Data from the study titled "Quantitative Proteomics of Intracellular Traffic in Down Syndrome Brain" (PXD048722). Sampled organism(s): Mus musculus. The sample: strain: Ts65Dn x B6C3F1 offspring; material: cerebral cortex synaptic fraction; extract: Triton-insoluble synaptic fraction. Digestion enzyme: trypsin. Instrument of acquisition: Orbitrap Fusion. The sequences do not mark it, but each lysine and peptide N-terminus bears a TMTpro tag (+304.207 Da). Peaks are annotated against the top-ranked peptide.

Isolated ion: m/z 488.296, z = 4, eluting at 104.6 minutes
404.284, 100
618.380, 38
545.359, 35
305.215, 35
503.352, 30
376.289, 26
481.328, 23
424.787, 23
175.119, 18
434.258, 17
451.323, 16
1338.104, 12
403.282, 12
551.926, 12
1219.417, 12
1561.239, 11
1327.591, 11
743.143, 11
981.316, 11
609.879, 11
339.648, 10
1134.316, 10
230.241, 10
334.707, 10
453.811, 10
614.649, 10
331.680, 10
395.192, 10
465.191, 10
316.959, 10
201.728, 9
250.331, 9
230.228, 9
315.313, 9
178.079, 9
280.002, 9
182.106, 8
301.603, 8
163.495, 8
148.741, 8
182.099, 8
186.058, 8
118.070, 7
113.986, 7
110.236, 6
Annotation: 175.119 y1 +R, 424.787 y4(2+) +QLK, 481.328 y5(2+) +L, 545.359 y7(2+) +GA, 609.879 y8(2+) +E, 404.284 b1 +V, 503.352 b2 +V, 618.380 b3 +D, 376.289 a1, 305.215 intact tag
Peptide candidates:
  VVDNEGALQLKR (99%)
Mods: only the fixed ones | Chemical formula: C73[13C]14H150N20[15N]4O25 | Monoisotopic mass: 1949.1555 Da | Intensity explained: 49% | Bonds covered: 8 of 11 | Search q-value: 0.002 | Taxon: Mus musculus | Order taken from the database: G6-A7, Q9-K11